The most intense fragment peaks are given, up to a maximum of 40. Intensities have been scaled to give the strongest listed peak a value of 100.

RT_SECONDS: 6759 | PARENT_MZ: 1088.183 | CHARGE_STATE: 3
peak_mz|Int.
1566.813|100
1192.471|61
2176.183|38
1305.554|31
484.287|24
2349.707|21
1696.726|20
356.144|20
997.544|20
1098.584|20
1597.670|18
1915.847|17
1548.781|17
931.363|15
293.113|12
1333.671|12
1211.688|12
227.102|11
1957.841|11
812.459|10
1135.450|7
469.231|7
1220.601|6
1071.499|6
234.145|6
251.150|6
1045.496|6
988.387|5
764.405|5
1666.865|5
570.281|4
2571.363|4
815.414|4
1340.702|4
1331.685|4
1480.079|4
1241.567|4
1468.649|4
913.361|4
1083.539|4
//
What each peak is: y2 at 234.145, y4 at 484.287, y7 at 812.459, y9 at 997.544, y10 at 1098.584, y11 at 1211.688, y12 at 1340.702, y14 at 1566.813, b8 at 931.363, b9 at 988.387, b10 at 1135.450, b11 at 1192.471, b12 at 1305.554, b14 at 1597.670, b15 at 1696.726, y14-H2O at 1548.781, y24-NH3 2+ at 1333.671, b8-H2O at 913.361, b12-CH4SO at 1241.567, int PE at 227.102, int IH at 251.150, int YE at 293.113, int PEE at 356.144, int PEEL at 469.231
Proposed sequence: MGEDM[+15.9949]HTIGFGIYEVPEELTGQTNIHLSK
Chance of being right: 0.60
Lower-ranked matches: M[+15.9949]GEDMHTIGFGIYEVPEELTGQTNIHLSK (0.35)
Protein match: Calpain-2 catalytic subunit (Capn2, Q07009)
Protein positions: 422-450
Protein's organism: Rattus norvegicus
Observed mass: 3261.527 Da

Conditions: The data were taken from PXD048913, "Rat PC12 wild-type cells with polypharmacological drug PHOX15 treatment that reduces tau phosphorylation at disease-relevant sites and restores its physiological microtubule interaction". Source organism: Rattus norvegicus. enzyme=trypsin. Source instrument: Q Exactive.